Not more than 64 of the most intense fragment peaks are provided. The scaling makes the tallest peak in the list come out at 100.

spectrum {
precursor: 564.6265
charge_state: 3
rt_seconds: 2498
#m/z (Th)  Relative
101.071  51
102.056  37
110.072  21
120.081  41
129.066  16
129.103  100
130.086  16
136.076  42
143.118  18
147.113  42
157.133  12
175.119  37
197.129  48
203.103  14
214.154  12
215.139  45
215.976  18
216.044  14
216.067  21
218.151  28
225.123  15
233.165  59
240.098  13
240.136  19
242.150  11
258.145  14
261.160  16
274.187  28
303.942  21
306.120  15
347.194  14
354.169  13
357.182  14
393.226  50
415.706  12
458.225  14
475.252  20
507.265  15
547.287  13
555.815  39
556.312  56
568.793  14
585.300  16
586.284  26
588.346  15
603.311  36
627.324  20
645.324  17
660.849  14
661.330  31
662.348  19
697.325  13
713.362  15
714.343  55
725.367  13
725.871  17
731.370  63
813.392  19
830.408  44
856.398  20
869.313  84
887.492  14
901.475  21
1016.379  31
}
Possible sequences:
  ELEKYQGLQQQEAK, very high, 99%
Modified residues: none; Formula: C73H118N20O26; Error: +3.0 ppm; Matched intensity: 46%; Bonds covered: 9 of 13; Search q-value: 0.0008; Source protein: Early endosome antigen 1 (Eea1, Q8BL66); Organism: Mus musculus; Neutral mass: 1690.858 Da; Order taken from the database: E1-L2, K4-Q6, G7-L8
Annotated peaks: y1 at 147.113; y2 at 218.151; y3 at 347.194; y4 at 475.252; y5 at 603.311; y6 at 731.370; y8 at 901.475; y11++ at 660.849; y12++ at 725.367; y1-H2O at 129.103; y1-NH3 at 130.086; y4-NH3 at 458.225; y5-H2O at 585.300; y5-NH3 at 586.284; y6-H2O at 713.362; y6-NH3 at 714.343; y6-H2O++ at 357.182; b2-H2O at 225.123; b3-H2O at 354.169; b5-H2O at 645.324; b7-H2O at 830.408; b7-H2O++ at 415.706; a1 at 102.056; a2 at 215.139; imm Q at 101.071; imm Y at 136.076; y12++ iso1 at 725.871

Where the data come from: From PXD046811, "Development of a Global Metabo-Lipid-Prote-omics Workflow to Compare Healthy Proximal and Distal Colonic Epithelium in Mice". Organism: Mus musculus. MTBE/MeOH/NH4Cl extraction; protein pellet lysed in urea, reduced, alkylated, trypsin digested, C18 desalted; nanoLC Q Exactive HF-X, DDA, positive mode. Experimental condition: genotype: wild type; health: healthy. The enzyme used for digestion was trypsin. The measurements used Q Exactive HF-X as the mass spectrometer and HCD for fragmentation.